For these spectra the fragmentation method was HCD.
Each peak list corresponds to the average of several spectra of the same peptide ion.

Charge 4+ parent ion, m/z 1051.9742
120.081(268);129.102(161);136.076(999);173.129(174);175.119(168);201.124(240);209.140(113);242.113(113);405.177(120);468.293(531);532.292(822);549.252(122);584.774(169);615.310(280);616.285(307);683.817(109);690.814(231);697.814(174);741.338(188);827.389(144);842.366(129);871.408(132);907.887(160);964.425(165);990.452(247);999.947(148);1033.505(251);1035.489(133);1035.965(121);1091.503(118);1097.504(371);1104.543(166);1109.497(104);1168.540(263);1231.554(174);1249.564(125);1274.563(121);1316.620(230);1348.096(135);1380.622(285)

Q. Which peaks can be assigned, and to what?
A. [(175.119, "y1"), (532.292, "y4"), (871.408, "y7"), (1097.504, "y9"), (549.252, "y9(2+)"), (1168.540, "y10"), (584.774, "y10(2+)"), (1380.622, "y12"), (690.814, "y12(2+)"), (741.338, "y13(2+)"), (842.366, "y15(2+)"), (907.887, "y16(2+)"), (964.425, "y17(2+)"), (999.947, "y18(2+)"), (201.124, "b2"), (615.310, "b6"), (827.389, "b8"), (990.452, "b9"), (1091.503, "b10"), (1249.564, "b12"), (468.293, "y4-CH4SO"), (1033.505, "y9-CH4SO"), (1104.543, "y10-CH4SO"), (1316.620, "y12-CH4SO"), (1231.554, "b12-H2O"), (616.285, "b12-H2O(2+)"), (697.814, "b13-H2O(2+)"), (173.129, "a2"), (1035.965, "prec-CH4SO(4+)"), (405.177, "int. DFAA"), (120.081, "imm. F"), (136.076, "imm. Y")]

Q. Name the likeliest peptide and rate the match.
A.
1) VTGDKNPDYTGTYVFTNDFAALMSDTPDAPESHDPLM[+15.9949]R, 0.99